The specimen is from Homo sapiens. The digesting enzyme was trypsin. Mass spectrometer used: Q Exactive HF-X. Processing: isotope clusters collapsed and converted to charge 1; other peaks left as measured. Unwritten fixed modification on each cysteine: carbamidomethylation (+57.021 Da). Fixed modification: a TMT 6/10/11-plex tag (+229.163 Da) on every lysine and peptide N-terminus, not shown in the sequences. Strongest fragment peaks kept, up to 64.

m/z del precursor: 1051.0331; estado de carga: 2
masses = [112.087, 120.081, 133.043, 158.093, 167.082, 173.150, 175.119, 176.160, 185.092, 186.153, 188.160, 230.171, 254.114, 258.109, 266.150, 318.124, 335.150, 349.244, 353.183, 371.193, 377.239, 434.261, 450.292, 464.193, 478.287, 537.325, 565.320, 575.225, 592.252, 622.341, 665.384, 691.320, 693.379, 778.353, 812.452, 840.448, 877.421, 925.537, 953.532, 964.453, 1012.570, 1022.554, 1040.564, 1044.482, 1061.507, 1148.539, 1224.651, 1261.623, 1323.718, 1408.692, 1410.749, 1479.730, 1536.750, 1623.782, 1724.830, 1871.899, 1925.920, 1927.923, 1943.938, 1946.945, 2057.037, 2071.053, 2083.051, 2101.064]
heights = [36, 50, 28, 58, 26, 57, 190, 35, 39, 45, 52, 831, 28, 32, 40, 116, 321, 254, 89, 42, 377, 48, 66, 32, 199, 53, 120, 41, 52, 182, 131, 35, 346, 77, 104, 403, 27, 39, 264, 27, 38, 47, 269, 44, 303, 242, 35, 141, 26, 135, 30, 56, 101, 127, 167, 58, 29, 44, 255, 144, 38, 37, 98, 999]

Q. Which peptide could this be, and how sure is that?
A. FTSGAFLSPSVSVQECR
Posterior probability: 99%

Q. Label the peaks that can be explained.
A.
immonium R-17	112.09
immonium F	120.08
immonium C(cam)	133.04
y1-17	158.09
int. SP-18	167.08
y1	175.12
int. SP	185.09
whole tag	230.17
int. QE	258.11
y2-17	318.12
y2	335.15
a1	349.24
int. SPSV	371.19
b1	377.24
a2	450.29
y3	464.19
b2	478.29
a3	537.33
b3	565.32
y4-17	575.23
y4	592.25
b4	622.34
a5	665.38
y5	691.32
b5	693.38
y6	778.35
a6	812.45
b6	840.45
y7	877.42
a7	925.54
b7	953.53
y8	964.45
a8	1012.57
b8-18	1022.55
b8	1040.56
y9-17	1044.48
y9	1061.51
y10	1148.54
b10	1224.65
y11	1261.62
b11	1323.72
y12	1408.69
b12	1410.75
y13	1479.73
y14	1536.75
y15	1623.78
y16	1724.83
parent	2101.06

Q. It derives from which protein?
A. Nuclear pore complex protein Nup98-Nup96 (NUP98, P52948), residues 1053 to 1069.

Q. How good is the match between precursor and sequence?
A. Theoretical m/z = 1051.0329, thus error = +0.2 ppm.

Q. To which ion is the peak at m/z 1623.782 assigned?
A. At m/z 1623.782 the ion is y15, which denotes the last 15 residues (SGAFLSPSVSVQECR), charge 1+.

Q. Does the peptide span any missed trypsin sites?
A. It has none.